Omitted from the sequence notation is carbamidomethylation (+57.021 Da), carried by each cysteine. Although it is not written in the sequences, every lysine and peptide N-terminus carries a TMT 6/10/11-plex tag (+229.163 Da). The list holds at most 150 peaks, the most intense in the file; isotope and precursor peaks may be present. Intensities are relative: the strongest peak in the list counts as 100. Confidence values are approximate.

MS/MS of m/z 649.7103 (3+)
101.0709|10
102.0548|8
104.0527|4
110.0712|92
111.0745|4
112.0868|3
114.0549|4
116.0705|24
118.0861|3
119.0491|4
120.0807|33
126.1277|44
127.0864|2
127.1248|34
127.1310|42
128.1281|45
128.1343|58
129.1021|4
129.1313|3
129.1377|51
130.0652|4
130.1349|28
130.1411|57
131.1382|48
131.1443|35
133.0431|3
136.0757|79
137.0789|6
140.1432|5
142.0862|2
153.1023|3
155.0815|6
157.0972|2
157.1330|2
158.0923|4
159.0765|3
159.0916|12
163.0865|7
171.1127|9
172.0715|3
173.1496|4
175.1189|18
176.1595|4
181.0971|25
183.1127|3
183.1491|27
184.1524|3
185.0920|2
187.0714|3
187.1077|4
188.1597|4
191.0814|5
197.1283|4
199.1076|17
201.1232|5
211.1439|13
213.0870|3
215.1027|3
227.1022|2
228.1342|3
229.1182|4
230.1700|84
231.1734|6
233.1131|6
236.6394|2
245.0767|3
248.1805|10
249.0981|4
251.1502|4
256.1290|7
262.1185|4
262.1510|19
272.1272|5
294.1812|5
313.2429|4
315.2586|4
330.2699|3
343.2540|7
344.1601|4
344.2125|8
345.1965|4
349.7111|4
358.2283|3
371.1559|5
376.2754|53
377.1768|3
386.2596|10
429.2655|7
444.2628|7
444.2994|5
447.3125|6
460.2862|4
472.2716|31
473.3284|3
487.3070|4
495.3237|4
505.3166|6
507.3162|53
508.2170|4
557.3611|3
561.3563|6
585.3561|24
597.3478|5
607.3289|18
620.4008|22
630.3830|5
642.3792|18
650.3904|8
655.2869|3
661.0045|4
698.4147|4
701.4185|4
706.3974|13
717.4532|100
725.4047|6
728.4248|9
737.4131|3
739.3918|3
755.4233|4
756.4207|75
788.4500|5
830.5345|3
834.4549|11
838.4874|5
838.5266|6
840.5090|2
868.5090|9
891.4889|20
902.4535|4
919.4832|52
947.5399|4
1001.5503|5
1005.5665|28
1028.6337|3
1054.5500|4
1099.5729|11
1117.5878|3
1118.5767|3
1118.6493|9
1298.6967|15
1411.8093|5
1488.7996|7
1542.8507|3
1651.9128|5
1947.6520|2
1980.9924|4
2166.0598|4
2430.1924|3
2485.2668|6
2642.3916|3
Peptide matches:
* NQLGNYPTLPLMK (99%)
Matched intensity: 58% | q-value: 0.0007 | From protein: SAM and SH3 domain-containing protein 1 (SASH1, O94885) | Residues: 761-773 | Precursor neutral mass: 1946.109 Da
Labelled peaks:
- 101.0709: imm(Q)
- 104.0527: imm(M)
- 126.1277: reporter
- 127.1248: reporter
- 127.1310: reporter
- 128.1281: reporter
- 128.1343: reporter
- 129.1313: reporter
- 129.1377: reporter
- 130.1349: reporter
- 130.1411: reporter
- 131.1382: reporter
- 131.1443: reporter
- 136.0757: imm(Y)
- 137.0789: imm(Y) M+1
- 230.1700: tag ion
- 231.1734: tag ion M+1
- 344.2125: b1
- 376.2754: y1
- 472.2716: b2
- 507.3162: y2
- 557.3611: a3
- 585.3561: b3
- 620.4008: y3
- 642.3792: b4
- 717.4532: y4
- 728.4248: a5
- 739.3918: b5-NH3
- 756.4207: b5
- 830.5345: y5
- 891.4889: a6
- 902.4535: b6-NH3
- 919.4832: b6
- 1028.6337: y7
- 1099.5729: b8-H2O
- 1117.5878: b8

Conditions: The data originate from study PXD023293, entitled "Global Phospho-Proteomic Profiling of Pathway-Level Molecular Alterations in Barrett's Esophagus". Sample source (organism): Homo sapiens. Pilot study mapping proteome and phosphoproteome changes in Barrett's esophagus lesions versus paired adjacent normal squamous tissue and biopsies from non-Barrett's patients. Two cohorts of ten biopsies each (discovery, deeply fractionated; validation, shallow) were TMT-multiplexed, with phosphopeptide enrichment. Sample details: material: esophageal biopsy; multiplexed: Barrett's esophagus, paired adjacent normal and non-Barrett's control biopsies. Enzyme used for proteolysis: trypsin. The data come from Q Exactive HF-X. Charge deconvolution was applied to those fragments whose charge was readable.